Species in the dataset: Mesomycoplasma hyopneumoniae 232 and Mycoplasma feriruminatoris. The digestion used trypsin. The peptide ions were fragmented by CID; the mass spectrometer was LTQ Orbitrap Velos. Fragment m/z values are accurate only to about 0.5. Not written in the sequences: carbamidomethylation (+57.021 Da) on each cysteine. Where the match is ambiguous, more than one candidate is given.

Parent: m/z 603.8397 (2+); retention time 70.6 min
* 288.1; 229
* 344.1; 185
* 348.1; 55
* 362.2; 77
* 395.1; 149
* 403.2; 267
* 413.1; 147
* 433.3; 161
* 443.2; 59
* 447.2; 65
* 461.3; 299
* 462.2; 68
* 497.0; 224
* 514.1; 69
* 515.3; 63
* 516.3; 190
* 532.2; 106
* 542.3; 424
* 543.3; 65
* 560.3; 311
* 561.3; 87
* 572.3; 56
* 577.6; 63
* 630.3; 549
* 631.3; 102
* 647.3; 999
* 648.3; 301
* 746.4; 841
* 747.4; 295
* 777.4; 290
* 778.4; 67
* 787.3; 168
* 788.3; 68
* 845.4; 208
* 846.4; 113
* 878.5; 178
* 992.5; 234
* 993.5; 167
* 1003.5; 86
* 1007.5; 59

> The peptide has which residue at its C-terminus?
Lysine (K).

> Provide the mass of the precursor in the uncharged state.
1205.665 Da, calculated as (m/z − 1.00728) × 2.

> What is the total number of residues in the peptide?
12 residues.

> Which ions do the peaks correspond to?
647.3: y7
746.4: y8 +V
845.4: y9 +V
992.5: y10 +F
497.0: y10^2
362.2: b3 +LTF
560.3: b5 +VV
1003.5: b10
572.3: y6-H2O
630.3: y7-NH3
344.1: b3-H2O
542.3: b5-H2O
433.3: a4
532.2: a5
461.3: y5 or b4
561.3: b5 13C
631.3: y7-NH3 13C
648.3: y7 13C
747.4: y8 13C
846.4: y9 13C
993.5: y10 13C

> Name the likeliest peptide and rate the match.
LTFVVGESGIGK, probability 99%

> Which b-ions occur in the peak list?
b3, b5 and b10.

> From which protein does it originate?
ABC transporter ATP binding protein (mhp023, Q602C7, Mesomycoplasma hyopneumoniae), residues 29 to 40.

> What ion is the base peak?
Assignment for m/z 647.3: y7, i.e. the last 7 residues (GESGIGK), charge 1+.

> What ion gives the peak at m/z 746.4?
m/z 746.4: y8, the last 8 residues (VGESGIGK), charge 1+.